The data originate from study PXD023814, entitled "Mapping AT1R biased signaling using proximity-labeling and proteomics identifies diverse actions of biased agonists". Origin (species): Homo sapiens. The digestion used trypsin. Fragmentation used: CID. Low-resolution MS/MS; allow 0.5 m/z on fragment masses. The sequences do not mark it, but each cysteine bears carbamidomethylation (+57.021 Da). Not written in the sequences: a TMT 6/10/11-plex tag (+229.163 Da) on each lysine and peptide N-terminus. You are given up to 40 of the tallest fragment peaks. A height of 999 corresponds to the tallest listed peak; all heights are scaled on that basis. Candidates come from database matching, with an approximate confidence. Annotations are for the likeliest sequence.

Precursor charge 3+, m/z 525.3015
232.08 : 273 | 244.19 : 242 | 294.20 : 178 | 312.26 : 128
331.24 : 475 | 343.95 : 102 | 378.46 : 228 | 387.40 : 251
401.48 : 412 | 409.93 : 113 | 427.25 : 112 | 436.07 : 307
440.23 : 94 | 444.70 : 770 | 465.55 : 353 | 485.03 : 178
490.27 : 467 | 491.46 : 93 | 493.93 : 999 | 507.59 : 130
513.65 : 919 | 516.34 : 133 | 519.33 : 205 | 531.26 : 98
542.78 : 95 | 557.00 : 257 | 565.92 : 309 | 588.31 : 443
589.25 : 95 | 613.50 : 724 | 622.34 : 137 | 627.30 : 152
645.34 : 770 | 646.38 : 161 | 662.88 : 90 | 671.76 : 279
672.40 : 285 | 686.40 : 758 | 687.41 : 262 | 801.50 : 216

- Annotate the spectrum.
  - y2, 232.08
- y3, 331.24
- y5, 531.26
- y6, 588.31
- y7, 645.34
- y8^2, 387.40
- y9^2, 444.70
- y11^2, 542.78
- b2, 490.27
- b4, 686.40
- b5, 801.50
- b6^2, 465.55
- b7^2, 493.93
- b9^2, 565.92
- b10^2, 622.34
- b11^2, 671.76
- y4-17, 427.25
- y7-18, 627.30
- b9-18^2, 557.00
- b10-18^2, 613.50
- b11-18^2, 662.88
- prec-18^3, 519.33
- b2 iso1, 491.46
- y6 iso1, 589.25
- y7 iso1, 646.38
- b4 iso1, 687.41

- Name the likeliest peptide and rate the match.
  FLPVDQGGSLVGR (confidence 99%)